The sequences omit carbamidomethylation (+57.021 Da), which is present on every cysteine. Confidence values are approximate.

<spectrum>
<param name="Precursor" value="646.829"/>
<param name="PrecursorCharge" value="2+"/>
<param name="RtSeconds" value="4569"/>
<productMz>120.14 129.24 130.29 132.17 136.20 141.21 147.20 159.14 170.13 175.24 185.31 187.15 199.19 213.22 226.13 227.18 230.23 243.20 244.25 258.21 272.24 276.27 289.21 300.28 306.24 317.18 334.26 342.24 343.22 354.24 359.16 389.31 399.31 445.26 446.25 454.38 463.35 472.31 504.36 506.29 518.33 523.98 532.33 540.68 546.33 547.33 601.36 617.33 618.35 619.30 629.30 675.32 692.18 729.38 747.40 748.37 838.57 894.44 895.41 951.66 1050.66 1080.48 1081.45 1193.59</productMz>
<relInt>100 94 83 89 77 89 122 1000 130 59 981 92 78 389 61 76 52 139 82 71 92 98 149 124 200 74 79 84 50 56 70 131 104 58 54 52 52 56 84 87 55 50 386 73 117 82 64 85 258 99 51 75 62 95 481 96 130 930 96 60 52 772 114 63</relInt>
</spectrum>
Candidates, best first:
* VLWFENDLEK, probability 99%
Mods: none; Formula: C61H89N13O18; Calculated monoisotopic mass: 1291.6449 Da; Bonds covered: 9 of 9; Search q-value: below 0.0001; Neutral mass: 1291.643 Da
Interpreted peaks: 120.14 is Imm-F, 129.24 is y1-H2O, 147.20 is y1, 159.14 is Imm-W, 185.31 is a2, 213.22 is b2, 258.21 is y2-H2O, 276.27 is y2, 389.31 is y3, 399.31 is b3, 504.36 is y4, 518.33 is a4, 546.33 is b4, 601.36 is y5-NH3, 618.35 is y5, 619.30 is y5 iso1, 675.32 is b5, 729.38 is y6-H2O, 747.40 is y6, 748.37 is y6 iso1, 894.44 is y7, 895.41 is y7 iso1, 1080.48 is y8, 1081.45 is y8 iso1, 1193.59 is y9

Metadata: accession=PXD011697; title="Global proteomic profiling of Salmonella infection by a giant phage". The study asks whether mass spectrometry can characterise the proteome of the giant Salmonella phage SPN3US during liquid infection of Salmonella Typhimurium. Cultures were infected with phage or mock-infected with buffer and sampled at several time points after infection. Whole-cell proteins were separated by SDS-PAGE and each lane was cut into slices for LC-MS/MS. Proteolysis: trypsin. The instrument used was Orbitrap Fusion Lumos. Low-resolution MS/MS; allow 0.5 m/z on fragment masses.